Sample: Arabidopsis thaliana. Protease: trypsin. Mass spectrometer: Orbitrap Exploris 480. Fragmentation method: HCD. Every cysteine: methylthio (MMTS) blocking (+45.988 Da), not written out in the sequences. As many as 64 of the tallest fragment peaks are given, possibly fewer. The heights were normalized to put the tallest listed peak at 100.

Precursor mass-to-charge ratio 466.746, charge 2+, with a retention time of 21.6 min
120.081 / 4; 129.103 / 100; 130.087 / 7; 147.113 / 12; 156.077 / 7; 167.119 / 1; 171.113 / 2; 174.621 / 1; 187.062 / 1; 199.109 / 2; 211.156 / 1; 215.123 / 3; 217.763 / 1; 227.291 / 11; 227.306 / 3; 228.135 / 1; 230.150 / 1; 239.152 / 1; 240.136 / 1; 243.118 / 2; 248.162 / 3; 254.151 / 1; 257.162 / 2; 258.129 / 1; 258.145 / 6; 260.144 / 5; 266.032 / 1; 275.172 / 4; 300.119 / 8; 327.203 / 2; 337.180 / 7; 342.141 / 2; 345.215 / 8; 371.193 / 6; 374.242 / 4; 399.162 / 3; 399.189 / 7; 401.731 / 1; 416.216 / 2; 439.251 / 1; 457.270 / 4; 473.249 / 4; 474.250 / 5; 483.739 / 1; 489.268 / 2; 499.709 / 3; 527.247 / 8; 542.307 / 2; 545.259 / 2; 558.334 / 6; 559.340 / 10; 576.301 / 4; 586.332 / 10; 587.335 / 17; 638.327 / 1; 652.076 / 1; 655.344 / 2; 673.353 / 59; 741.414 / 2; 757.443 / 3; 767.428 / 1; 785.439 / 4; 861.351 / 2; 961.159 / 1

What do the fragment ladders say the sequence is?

Converting the precursor at m/z 466.746 (2+) to neutral mass gives 931.477 Da.

y ions read from the C-terminal end; the starting point is water plus a proton (19.018):
y1 147.113: +128.095 = K
y2 275.172: +128.059 = Q
y3 374.242: +99.070 = V
y4 489.268: +115.026 = D
y5 576.301: +87.033 = S
y6 673.353: +97.052 = P
From the final y ion to the full peptide (MH+): 259.13 = a gap that may be K + M (this step gives no order)

What the steps support is [259.13]PSDVQK; they leave the rest open.

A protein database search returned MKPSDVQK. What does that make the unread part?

MK accounts for the 259.13 gap (calc. 259.135).
Total: 931.480 Da calculated, 931.477 Da from the precursor.

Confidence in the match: 0.99
Interpreted peaks: y1-H2O (129.103), y1-NH3 (130.087), y1 (147.113), b2-NH3 (243.118), y2-H2O (257.162), y2-NH3 (258.145), b2 (260.144), y2 (275.172), internal PSD (300.119), y6²⁺ (337.180), y3 (374.242), internal PSDV (399.189), y4 (489.268), internal PSDVQ (527.247), y5 (576.301), y6-H2O (655.344), y6 (673.353)